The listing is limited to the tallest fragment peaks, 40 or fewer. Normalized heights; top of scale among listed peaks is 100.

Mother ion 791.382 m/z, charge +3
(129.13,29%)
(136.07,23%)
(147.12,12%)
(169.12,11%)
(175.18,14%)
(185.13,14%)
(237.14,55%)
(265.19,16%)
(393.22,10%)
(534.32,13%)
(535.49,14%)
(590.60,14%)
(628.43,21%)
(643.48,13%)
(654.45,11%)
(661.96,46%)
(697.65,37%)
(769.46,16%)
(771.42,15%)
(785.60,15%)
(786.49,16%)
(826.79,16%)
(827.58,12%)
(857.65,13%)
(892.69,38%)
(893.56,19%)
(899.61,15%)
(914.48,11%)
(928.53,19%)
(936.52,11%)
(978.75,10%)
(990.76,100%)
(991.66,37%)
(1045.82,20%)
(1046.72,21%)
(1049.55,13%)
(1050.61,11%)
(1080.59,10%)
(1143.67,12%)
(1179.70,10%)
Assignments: y1 = 147.12 | y4 = 535.49 | y9 = 1049.55 | y11^2 = 654.45 | y13^2 = 769.46 | y14^2 = 826.79 | y15^2 = 892.69 | y16^3 = 628.43 | y17^2 = 990.76 | b2 = 265.19 | b3 = 393.22 | b8 = 936.52 | b11^2 = 661.96 | y1-18 = 129.13 | a2 = 237.14 | p-18^3 = 785.60 | immonium Y = 136.07 | y9 13C = 1050.61
Candidate peptides:
  TYQPVMDTEEESAEKVQFLK - high
Calculated mass: 2371.1253 Da
Bonds covered: 11 of 19
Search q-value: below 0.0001
Protein's organism: Mus musculus
Observed mass: 2371.124 Da

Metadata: Sample: Mus musculus. The sample: strain: TX1072 female embryonic stem cell line or derived clone; material: embryonic stem cell nuclear extract; extract: anti-FLAG immunoprecipitation, on-bead digest. Digestion protease: trypsin. Note that the data were acquired on Orbitrap Fusion with HCD fragmentation. MS2 resolution: low (0.5 m/z tolerance).